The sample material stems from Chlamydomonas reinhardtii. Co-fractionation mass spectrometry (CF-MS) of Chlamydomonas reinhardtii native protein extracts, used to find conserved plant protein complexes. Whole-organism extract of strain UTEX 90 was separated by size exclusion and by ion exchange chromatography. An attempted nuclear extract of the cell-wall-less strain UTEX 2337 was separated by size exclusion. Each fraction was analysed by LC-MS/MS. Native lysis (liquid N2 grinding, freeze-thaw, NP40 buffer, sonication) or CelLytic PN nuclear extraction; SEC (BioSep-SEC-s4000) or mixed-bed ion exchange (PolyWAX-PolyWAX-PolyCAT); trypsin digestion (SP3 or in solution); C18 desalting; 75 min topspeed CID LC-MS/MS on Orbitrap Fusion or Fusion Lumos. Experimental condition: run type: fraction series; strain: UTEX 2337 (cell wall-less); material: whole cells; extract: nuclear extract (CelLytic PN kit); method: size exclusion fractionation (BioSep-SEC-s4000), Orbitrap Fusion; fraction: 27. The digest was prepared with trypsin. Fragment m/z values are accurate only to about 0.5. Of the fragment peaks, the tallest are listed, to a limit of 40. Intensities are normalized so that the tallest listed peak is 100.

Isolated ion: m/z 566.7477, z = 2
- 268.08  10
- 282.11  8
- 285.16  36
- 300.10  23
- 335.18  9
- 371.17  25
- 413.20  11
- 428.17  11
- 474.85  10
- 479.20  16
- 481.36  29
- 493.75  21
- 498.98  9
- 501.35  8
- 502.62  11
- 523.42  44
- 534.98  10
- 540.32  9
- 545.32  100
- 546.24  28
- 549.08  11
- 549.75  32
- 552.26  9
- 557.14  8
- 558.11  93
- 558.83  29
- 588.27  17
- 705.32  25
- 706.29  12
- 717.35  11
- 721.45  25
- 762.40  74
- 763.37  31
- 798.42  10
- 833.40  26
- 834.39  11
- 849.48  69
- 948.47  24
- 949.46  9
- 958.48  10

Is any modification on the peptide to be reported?
Reportable modification: yes; carbamidomethylation on C6 and carbamidomethylation on C9.

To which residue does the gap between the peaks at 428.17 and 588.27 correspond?
Delta = 160.10; match: cysteine (C) with carbamidomethylation (residue mass 160.03).

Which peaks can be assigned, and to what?
b3-H2O at 282.11; b3 at 300.10; y2 at 335.18; b4 at 371.17; b5 at 428.17; y8^2 at 474.85; y9^2 at 523.42; y4 at 545.32; y4 13C at 546.24; precursor-H2O^2 at 558.11; b6 at 588.27; y5 at 705.32; y5 13C at 706.29; y6 at 762.40; y6 13C at 763.37; b8 at 798.42; y7 at 833.40; y7 13C at 834.39; y8 at 948.47; y8 13C at 949.46; b9 at 958.48

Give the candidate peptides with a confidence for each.
SPDAGC[+57.0215]PLC[+57.0215]R
Probability: 99%

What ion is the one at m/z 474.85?
m/z 474.85, ion y8^2, the last 8 residues (DAGCPLCR), charge 2+.

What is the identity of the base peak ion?
You are looking at y4 at m/z 545.32, which corresponds to the last 4 residues (PLCR), charge 1+.

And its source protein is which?
Uncharacterized protein (CHLRE_14g614400v5, A0A2K3CXG7), residues 835 to 844.

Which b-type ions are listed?
b3, b4, b5, b6, b8 and b9.